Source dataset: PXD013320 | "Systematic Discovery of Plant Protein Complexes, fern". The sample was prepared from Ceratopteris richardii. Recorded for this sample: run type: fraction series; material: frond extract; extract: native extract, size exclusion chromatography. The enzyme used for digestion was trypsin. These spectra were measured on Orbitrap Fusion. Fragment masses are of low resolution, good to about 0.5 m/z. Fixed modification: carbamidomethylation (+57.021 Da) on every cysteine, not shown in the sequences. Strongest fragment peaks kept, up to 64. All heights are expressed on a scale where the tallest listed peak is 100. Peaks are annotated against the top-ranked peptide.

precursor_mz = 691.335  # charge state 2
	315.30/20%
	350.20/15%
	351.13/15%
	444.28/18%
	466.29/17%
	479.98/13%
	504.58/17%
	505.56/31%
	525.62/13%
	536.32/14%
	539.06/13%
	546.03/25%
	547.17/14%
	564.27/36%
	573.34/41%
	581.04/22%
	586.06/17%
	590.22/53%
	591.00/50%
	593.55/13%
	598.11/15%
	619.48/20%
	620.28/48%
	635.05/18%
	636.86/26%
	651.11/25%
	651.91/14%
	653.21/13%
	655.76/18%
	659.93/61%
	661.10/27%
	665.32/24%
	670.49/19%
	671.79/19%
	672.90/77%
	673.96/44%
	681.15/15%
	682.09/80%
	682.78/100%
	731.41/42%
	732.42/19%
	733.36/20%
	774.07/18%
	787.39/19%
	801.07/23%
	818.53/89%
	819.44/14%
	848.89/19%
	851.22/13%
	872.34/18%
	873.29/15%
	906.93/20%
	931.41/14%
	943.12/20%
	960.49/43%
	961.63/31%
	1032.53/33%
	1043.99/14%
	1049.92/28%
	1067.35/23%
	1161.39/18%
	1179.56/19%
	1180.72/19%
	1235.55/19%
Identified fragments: 315.30 (y3) | 444.28 (y4) | 573.34 (y5) | 731.41 (y7) | 818.53 (y8) | 931.41 (y9) | 466.29 (y9^2+) | 1032.53 (y10) | 1179.56 (y11) | 590.22 (y11^2+) | 350.20 (b3) | 564.27 (b5) | 1067.35 (b10) | 1235.55 (b12) | 536.32 (a5) | 682.09 (parent-H2O^2+) | 732.42 (y7 isotope) | 819.44 (y8 isotope)
Leading candidate: AMFTLSASEEPAK (99%)
Modified residues: none; Matched intensity: 33%; Bonds covered: 9 of 12; Source protein: F-ATPase gamma subunit (KP509_04G095200, A0A8T2UZC2); Location: 137-149; Neutral mass: 1380.655 Da; Stretches of unproven order: A1-M2, A7-S8, P11-A12